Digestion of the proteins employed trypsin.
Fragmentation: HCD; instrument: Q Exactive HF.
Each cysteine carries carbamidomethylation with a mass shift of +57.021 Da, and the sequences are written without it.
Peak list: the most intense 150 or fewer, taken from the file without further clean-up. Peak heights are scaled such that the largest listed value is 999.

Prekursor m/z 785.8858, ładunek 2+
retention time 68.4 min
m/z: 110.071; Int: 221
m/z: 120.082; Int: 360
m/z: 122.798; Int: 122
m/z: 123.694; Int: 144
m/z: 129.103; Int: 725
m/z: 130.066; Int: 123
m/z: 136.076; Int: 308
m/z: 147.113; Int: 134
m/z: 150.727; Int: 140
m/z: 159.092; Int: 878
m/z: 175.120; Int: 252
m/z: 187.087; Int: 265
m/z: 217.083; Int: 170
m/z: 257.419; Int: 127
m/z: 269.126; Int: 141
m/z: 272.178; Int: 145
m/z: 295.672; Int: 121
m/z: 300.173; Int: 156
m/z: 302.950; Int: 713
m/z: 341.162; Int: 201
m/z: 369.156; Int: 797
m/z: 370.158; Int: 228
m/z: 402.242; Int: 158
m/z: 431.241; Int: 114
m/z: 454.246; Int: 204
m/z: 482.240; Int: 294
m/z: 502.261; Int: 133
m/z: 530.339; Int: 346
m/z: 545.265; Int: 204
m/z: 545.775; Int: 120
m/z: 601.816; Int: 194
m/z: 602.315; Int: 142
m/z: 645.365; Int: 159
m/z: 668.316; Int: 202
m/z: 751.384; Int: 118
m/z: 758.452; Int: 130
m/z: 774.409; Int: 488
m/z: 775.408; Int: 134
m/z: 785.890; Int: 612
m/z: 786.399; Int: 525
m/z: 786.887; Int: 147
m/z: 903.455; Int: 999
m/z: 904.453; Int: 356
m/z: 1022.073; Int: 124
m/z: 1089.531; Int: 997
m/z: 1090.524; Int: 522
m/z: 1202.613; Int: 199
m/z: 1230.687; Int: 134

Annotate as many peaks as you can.
ion	m/z
y7	903.455
y8	1089.531
imm. W	159.092
b3	369.156
y6	774.409
y7 isotope	904.453
y4	530.339
b4	482.240
y1	175.120
b3 isotope	370.158
a4	454.246
y8++	545.265
b5	668.316
a3	341.162
y9	1202.613
y9++	601.816
y5	645.365
y3	402.242
int. WL	300.173
int. WL-CO	272.178
y9++ isotope	602.315
y6 isotope	775.408

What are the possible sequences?
(pyro)-QAWLWEEDKNLR (0.99)

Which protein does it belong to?
Telomeric repeat-binding factor 1 (TERF1, P54274), residues 381 to 392.